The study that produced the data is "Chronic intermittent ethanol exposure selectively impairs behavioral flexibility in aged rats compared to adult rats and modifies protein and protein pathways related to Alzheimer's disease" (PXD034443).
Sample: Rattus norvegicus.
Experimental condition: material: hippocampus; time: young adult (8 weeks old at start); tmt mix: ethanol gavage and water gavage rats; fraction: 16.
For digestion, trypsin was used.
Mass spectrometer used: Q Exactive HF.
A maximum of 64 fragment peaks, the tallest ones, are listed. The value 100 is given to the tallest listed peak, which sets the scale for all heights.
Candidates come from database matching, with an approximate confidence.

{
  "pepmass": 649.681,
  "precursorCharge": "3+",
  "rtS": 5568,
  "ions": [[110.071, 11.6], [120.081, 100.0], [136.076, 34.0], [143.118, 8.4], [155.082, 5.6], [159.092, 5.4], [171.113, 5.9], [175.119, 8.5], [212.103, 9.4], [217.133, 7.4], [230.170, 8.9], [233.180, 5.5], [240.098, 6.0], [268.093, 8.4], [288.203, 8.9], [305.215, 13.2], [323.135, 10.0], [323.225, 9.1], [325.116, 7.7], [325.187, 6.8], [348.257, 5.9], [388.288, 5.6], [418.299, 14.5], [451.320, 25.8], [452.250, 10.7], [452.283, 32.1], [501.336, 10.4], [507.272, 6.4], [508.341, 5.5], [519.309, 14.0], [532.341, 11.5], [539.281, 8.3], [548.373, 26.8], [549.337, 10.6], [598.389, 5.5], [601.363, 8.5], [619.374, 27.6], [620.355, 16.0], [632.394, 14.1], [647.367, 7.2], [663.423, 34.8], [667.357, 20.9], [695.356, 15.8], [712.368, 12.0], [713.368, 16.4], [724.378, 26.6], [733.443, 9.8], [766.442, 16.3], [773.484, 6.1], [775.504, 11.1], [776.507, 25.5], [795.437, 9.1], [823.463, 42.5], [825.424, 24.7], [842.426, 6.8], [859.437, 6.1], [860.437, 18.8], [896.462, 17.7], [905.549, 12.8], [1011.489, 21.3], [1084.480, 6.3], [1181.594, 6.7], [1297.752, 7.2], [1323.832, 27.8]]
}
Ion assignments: y1 (175.119) | y5 (667.357) | y6 (724.378) | y7 (825.424) | y8 (896.462) | y9 (1011.489) | y11 (1181.594) | b1 (418.299) | b2 (532.341) | b3 (619.374) | b4 (766.442) | b5 (823.463) | b3-H2O (601.363) | immonium F (120.081) | whole tag (305.215)
Suggested sequence: [+304.2071]-LNSFGLDATGPFFTR (confidence 99%)
Chemical formula: C84[13C]7H136N20[15N]2O25 | Bonds covered: 11 of 14 | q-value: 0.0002 | Precursor neutral mass: 1946.021 Da